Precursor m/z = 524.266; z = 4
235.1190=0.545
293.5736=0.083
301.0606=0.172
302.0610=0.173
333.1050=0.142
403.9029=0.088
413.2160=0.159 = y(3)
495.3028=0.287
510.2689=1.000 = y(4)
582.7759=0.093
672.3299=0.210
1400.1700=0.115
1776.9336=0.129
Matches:
1. EFVHDPVHGPINLEPHEK (prob. 0.60)

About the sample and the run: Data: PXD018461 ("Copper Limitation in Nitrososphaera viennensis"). The sample is from Nitrososphaera viennensis EN76. Sample details: strain: EN76; material: cells; treatment: copper limitation (TETA chelator); time: 13 days; extract: TRIzol protein extract. Proteolysis: trypsin. Mass spectrometer: Q Exactive Plus. The software merged each recognised isotope cluster into one peak at charge 1.